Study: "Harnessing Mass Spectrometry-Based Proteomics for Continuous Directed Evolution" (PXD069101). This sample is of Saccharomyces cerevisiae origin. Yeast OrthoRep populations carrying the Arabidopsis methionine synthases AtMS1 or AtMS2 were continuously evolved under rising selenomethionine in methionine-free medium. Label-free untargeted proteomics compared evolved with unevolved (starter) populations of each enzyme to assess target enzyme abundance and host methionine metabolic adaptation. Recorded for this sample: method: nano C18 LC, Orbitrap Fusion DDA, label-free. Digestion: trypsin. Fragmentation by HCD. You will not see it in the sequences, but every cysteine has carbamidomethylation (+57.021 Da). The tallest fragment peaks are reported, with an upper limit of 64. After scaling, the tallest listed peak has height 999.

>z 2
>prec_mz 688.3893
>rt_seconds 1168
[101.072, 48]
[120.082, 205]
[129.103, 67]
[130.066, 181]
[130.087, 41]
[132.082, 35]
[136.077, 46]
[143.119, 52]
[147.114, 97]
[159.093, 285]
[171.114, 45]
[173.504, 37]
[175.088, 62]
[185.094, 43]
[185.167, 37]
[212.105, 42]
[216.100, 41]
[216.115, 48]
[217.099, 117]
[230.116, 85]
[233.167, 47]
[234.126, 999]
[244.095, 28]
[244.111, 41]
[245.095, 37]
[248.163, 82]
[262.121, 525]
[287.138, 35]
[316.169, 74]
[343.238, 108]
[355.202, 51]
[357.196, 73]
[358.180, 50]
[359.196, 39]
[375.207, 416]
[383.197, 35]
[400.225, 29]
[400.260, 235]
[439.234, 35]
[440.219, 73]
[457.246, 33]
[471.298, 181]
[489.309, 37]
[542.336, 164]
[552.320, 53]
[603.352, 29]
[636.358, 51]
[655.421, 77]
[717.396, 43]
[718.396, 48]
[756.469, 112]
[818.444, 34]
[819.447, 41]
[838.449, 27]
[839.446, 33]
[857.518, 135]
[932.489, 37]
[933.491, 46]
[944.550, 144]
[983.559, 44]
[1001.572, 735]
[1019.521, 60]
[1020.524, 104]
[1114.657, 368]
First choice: NFLGSTTLAAGPVK - firm
Error: +9.7 ppm
Intensity explained: 69%
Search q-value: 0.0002
Source protein: D-arabinono-1,4-lactone oxidase (ALO1, P54783)
Position in protein: 452-465
Observed mass: 1374.764 Da
Residues whose order the peaks leave open: N1-F2, P12-V13
Fragment assignments: 120.082 = imm F, 129.103 = y1-18, 130.087 = y1-17, 143.119 = int. LG-28, 147.114 = y1, 171.114 = int. LG, 234.126 = a2, 244.111 = b2-18, 245.095 = b2-17, 262.121 = b2, 343.238 = y3, 357.196 = b3-18, 358.180 = b3-17, 359.196 = int. LGST, 375.207 = b3, 400.260 = y4, 471.298 = y5, 542.336 = y6, 655.421 = y7, 756.469 = y8, 857.518 = y9, 944.550 = y10, 983.559 = y11-18, 1001.572 = y11, 1114.657 = y12